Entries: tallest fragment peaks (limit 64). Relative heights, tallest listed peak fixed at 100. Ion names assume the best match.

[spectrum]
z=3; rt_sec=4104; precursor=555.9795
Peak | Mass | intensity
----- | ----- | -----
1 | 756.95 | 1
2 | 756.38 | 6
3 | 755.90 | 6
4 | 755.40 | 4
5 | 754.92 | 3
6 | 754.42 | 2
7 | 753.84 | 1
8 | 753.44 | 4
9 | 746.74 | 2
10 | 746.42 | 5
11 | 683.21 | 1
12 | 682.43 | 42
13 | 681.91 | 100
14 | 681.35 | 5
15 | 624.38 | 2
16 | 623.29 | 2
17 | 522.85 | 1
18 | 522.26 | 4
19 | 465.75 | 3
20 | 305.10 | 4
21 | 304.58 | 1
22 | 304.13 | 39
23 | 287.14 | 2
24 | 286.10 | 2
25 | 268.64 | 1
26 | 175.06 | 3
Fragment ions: 175.06: y1; 304.13: y2; 465.75: b6++; 522.26: b7++; 623.29: y5; 681.91: b10++; 746.42: b11++
Peptide: [TMTpro]-GRDVVVLGFDER (confidence 0.90)
PTMs: a TMTpro tag on the N-terminus
Chemical formula: C67[13C]7H121N19[15N]2O22
Precursor mass error: -0.2 ppm
Explained intensity: 64%
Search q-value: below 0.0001

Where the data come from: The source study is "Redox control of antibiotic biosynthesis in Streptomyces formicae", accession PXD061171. Sampled organism(s): Streptomyces formicae. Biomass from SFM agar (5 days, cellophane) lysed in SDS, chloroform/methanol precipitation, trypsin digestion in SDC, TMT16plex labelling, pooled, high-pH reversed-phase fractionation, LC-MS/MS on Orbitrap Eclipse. Recorded for this sample: material: whole-cell biomass; medium: SFM agar; time: 5 days growth. Digestion enzyme: trypsin. MS/MS on Orbitrap Eclipse, fragmentation by CID. Low-resolution MS/MS; allow 0.5 m/z on fragment masses.